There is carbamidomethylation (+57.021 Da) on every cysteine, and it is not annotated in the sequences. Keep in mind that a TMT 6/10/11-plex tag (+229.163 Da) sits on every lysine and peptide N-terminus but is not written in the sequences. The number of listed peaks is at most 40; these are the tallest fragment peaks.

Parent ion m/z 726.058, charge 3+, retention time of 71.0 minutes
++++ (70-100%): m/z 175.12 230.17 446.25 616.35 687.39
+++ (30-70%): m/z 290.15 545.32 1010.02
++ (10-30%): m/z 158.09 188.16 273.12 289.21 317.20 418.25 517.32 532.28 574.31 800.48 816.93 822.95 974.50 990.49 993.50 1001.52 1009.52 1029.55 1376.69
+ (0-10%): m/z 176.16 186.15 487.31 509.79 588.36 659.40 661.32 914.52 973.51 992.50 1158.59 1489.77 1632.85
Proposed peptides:
1) SEVAAINDEKEIEDR - 0.99
PTMs: only the fixed ones
Theoretical neutral mass: 2175.1425 Da
Share of listed intensity explained: 83%
Bond coverage: 13 of 14
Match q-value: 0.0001
Protein's organism: Desulfitobacterium hafniense
Precursor neutral mass: 2175.152 Da
Stretches of unproven order: I12-E13
Peak assignments: y(1) = 175.12, y(2) = 290.15, y(4) = 532.28, y(5) = 661.32, y(6) 2+ = 509.79, y(7) 2+ = 574.31, y(9) = 1376.69, y(10) = 1489.77, b(1) = 317.20, b(2) = 446.25, b(3) = 545.32, b(4) = 616.35, b(5) = 687.39, b(6) = 800.48, b(7) = 914.52, b(8) = 1029.55, b(9) = 1158.59, b(11) 2+ = 822.95, y(1)-NH3 = 158.09, y(2)-NH3 = 273.12, a(1) = 289.21, a(2) = 418.25, a(3) = 517.32, a(4) = 588.36, a(5) = 659.40, internal EK = 487.31, whole tag = 230.17

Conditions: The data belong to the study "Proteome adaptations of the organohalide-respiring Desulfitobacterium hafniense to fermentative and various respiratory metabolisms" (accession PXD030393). organism=Desulfitobacterium hafniense DCB-2. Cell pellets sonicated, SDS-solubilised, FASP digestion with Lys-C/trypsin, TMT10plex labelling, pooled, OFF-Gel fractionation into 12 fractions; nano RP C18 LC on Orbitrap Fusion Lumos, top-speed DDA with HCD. The sample: strain: DCB-2; material: cells; extract: OFF-Gel peptide fraction; fraction: 01. Digestion: trypsin. The measurements used Orbitrap Fusion Lumos as the mass spectrometer and HCD for fragmentation.